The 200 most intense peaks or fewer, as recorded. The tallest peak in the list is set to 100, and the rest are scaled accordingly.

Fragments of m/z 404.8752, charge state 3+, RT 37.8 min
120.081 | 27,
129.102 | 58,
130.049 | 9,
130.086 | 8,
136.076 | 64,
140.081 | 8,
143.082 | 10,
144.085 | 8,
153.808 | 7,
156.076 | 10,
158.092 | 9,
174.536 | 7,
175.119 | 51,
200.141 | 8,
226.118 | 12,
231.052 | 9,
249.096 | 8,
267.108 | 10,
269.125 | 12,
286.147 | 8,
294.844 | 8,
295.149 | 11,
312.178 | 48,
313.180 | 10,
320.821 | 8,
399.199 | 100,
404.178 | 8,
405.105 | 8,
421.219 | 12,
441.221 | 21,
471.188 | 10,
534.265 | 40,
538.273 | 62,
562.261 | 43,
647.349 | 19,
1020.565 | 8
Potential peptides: {"[Acetyl]-AERYIPEHR": "confident"}
Modifications: acetylation on the N-terminus
Calculated mass: 1211.6047 Da
Error: -0.8 ppm
Precursor neutral mass: 1211.604 Da
Order not fixed by the main ion series: A1-R3
Peak labels:
mz,ion
136.08,Imm-Y
158.09,y1-NH3+
175.12,y1+
249.10,int EH-H2O
267.11,int EH
295.15,y2-NH3+
312.18,y2+
313.18,y2+ iso1
399.20,b3+
441.22,y3+
534.27,a4+
538.27,y4+
562.26,b4+

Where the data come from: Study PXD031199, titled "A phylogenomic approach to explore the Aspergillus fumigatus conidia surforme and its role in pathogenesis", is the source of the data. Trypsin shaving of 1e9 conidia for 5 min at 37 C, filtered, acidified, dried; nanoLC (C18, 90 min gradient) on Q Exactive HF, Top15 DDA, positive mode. Sample details: material: conidial surface peptides (trypsin shaving); medium: potato dextrose agar. Proteins were cut into peptides with trypsin. The instrument used was Q Exactive HF.